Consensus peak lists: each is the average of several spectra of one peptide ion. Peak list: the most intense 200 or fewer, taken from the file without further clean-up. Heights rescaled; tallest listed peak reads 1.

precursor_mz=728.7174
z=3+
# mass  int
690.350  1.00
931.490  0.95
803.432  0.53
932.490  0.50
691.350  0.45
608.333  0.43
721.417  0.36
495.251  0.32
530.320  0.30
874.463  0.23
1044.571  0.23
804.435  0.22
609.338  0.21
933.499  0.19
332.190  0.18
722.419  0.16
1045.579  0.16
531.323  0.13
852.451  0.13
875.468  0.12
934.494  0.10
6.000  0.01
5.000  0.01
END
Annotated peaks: 332.190 is b3, 495.251 is b4, 530.320 is y6, 531.323 is y6 13C, 608.333 is b5, 609.338 is b5 13C, 690.350 is y7, 691.350 is y7 13C, 721.417 is b6, 722.419 is b6 13C, 803.432 is y8, 804.435 is y8 13C, 852.451 is b7, 874.463 is y9, 875.468 is y9 13C, 931.490 is y10, 932.490 is y10 13C, 933.499 is y10 13C2, 934.494 is y10 13C3, 1044.571 is y11, 1045.579 is y11 13C
Plausible peptides: {"AIFYIIMQC[Carbamidomethyl]LGAIC[Carbamidomethyl]GAGVVK": "60%", "ALFYIIMQC[Carbamidomethyl]LGAIC[Carbamidomethyl]GAGVVK": "35%"}

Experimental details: Organism: Zea mays. The fragments were produced by CID.